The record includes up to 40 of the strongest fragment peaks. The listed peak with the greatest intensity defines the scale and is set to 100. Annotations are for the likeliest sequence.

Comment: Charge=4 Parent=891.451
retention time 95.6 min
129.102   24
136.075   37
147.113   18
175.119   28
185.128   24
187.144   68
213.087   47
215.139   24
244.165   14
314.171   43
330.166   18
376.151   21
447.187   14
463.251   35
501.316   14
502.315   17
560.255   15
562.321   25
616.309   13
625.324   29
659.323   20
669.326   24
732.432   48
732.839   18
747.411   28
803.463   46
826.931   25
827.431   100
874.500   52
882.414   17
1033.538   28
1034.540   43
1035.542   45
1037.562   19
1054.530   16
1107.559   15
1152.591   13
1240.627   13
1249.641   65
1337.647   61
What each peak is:
| m/z | ion |
|---|---|
| 129.10 | y1-H2O |
| 136.08 | Imm-Y |
| 147.11 | y1 |
| 187.14 | a2 |
| 213.09 | internal PD |
| 215.14 | b2 |
| 330.17 | b3 |
| 376.15 | internal PDY |
| 447.19 | internal PDYA |
| 463.25 | y4 |
| 560.26 | b5 |
| 562.32 | y5 |
| 625.32 | y12(2+) |
| 659.32 | b6 |
| 732.43 | y7 |
| 803.46 | y8 |
| 874.50 | y9 |
| 1037.56 | y10 |
| 1152.59 | y11 |
| 1249.64 | y12 |
Possible identities:
- TLDTEVVEKPTKEETVVENATPDYAAGLVSTQK: very likely, 90%
Elemental formula: C154H252N38O58; Calculated mass: 3561.7938 Da; Matched intensity: 52%; Protein: Negative elongation factor A (Nelfa, Q8BG30); Residues: 277-309; Taxon: Mus musculus; Neutral mass: 3561.775 Da
Probably co-isolated: LAEMPADSGYPAYLGAR [z=2] - y1 175.12, b2 185.13, b3 314.17, y7 747.41, y10 1054.53, y13 1337.65

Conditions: Organism: Mus musculus. Digestion was done with trypsin. Acquired on Orbitrap Exploris 480 with HCD.